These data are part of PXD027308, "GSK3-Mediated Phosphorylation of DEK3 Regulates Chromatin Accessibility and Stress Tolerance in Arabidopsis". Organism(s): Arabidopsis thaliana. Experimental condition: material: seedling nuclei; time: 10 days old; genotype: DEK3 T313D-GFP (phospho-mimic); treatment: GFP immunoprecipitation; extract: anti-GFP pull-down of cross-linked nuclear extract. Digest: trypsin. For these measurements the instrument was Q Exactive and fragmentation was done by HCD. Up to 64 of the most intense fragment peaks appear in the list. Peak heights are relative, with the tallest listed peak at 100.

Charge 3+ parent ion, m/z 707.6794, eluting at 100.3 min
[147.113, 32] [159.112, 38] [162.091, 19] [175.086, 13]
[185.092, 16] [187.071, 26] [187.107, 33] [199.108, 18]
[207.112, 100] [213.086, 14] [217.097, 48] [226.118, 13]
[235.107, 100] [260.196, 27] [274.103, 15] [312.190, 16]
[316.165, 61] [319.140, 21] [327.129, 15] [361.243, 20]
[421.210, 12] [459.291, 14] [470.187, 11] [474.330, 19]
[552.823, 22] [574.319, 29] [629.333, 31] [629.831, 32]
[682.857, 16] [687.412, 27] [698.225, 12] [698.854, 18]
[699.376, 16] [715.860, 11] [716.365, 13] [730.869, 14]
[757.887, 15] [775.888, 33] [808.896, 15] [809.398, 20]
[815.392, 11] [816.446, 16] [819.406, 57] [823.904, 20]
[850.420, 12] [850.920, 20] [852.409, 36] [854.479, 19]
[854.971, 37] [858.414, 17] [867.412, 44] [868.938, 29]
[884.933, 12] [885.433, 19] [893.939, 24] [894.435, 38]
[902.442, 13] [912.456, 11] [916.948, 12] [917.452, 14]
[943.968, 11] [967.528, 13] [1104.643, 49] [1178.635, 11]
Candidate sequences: not identified
Observed mass: 2120.016 Da